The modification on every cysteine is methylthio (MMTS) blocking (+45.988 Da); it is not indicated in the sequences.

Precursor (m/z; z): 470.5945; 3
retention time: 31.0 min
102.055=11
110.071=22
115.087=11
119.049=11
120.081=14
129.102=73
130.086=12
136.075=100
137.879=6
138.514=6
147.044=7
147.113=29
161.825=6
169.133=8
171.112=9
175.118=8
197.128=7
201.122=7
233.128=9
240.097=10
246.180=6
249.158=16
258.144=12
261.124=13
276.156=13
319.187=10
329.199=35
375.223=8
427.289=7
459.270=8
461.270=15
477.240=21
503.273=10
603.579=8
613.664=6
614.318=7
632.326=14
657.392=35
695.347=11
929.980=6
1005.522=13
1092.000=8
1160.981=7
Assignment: YLKPYIEQVEK (99%)
Mods: none | Elemental formula: C67H104N14O19 | Theoretical neutral mass: 1408.7602 Da | Precursor mass error: +1.0 ppm | Explained intensity: 47% | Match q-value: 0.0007 | From protein: Cytochrome b-c1 complex subunit 7 (LOC103521458, A0A1S3DMZ0) | Location: 83-93 | Taxon: Diaphorina citri | Stretches of unproven order: Y1-K3, P4-I6, E7-Q8
Ion assignments: E immonium 102.055; y1-H2O+ 129.102; y1-NH3+ 130.086; Y immonium 136.075; y1+ 147.113; a2+ 249.158; y2-H2O+ 258.144; y2+ 276.156; y3+ 375.223; y5-H2O+ 614.318; y5+ 632.326; y8+ 1005.522

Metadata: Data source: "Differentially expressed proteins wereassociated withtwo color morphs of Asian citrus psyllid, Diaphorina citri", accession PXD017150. The sample comes from Diaphorina citri. Peptides were produced with trypsin as the protease. Acquisition instrument: Q Exactive.